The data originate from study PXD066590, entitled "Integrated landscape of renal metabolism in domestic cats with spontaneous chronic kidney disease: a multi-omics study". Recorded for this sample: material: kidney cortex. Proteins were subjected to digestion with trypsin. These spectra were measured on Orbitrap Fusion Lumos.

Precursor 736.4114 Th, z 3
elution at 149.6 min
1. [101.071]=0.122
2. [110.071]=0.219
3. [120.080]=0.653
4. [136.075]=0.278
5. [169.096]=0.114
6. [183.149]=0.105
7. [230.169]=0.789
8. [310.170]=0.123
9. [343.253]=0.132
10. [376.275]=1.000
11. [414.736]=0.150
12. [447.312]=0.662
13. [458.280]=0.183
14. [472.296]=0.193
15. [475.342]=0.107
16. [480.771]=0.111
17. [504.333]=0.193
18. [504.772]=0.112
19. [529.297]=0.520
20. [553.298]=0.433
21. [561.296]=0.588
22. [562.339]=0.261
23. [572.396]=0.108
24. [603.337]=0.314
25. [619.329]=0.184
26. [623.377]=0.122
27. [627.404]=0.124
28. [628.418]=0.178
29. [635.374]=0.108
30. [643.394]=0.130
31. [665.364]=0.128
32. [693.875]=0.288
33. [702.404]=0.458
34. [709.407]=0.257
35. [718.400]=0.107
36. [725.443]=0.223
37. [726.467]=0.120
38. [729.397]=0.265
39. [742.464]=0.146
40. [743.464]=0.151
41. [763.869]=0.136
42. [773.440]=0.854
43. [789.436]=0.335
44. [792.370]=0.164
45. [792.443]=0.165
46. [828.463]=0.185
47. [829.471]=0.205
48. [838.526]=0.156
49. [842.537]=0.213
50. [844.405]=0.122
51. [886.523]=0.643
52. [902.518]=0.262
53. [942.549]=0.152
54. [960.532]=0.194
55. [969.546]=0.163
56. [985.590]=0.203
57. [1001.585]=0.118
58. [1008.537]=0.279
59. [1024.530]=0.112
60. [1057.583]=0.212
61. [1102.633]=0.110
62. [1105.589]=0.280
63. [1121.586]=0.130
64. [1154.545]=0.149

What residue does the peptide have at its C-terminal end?
K, that is, lysine.

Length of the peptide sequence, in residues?
It contains 16 residues.

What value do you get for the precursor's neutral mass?
Neutral mass = 3 × (m/z − 1.00728) = 2206.212 Da.

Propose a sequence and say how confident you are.
[+229.1629]-ELM[+15.9949]VALVTPPAMFDAK[+229.1629]
Est. probability: 0.90
Other candidates: [+229.1629]-ELMVALVTPPAM[+15.9949]FDAK[+229.1629], 0.10
Positional isomers that this scan does not fully resolve.

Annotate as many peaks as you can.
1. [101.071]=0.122 n/a
2. [110.071]=0.219 n/a
3. [120.080]=0.653 immonium F
4. [136.075]=0.278 n/a
5. [169.096]=0.114 n/a
6. [183.149]=0.105 n/a
7. [230.169]=0.789 intact tag
8. [310.170]=0.123 n/a
9. [343.253]=0.132 n/a
10. [376.275]=1.000 y(1)
11. [414.736]=0.150 n/a
12. [447.312]=0.662 y(2)
13. [458.280]=0.183 n/a
14. [472.296]=0.193 b(2)
15. [475.342]=0.107 n/a
16. [480.771]=0.111 n/a
17. [504.333]=0.193 n/a
18. [504.772]=0.112 y(7)^2
19. [529.297]=0.520 n/a
20. [553.298]=0.433 y(8)^2
21. [561.296]=0.588 n/a
22. [562.339]=0.261 y(3)
23. [572.396]=0.108 n/a
24. [603.337]=0.314 n/a
25. [619.329]=0.184 b(3)
26. [623.377]=0.122 n/a
27. [627.404]=0.124 n/a
28. [628.418]=0.178 n/a
29. [635.374]=0.108 n/a
30. [643.394]=0.130 n/a
31. [665.364]=0.128 n/a
32. [693.875]=0.288 n/a
33. [702.404]=0.458 n/a
34. [709.407]=0.257 y(4)
35. [718.400]=0.107 b(4)
36. [725.443]=0.223 b(5)-64
37. [726.467]=0.120 n/a
38. [729.397]=0.265 n/a
39. [742.464]=0.146 n/a
40. [743.464]=0.151 n/a
41. [763.869]=0.136 n/a
42. [773.440]=0.854 n/a
43. [789.436]=0.335 b(5)
44. [792.370]=0.164 n/a
45. [792.443]=0.165 n/a
46. [828.463]=0.185 n/a
47. [829.471]=0.205 n/a
48. [838.526]=0.156 b(6)-64
49. [842.537]=0.213 n/a
50. [844.405]=0.122 n/a
51. [886.523]=0.643 n/a
52. [902.518]=0.262 b(6)
53. [942.549]=0.152 n/a
54. [960.532]=0.194 n/a
55. [969.546]=0.163 n/a
56. [985.590]=0.203 n/a
57. [1001.585]=0.118 b(7)
58. [1008.537]=0.279 y(7)
59. [1024.530]=0.112 n/a
60. [1057.583]=0.212 n/a
61. [1102.633]=0.110 b(8)
62. [1105.589]=0.280 y(8)
63. [1121.586]=0.130 n/a
64. [1154.545]=0.149 n/a

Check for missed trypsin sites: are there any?
None present.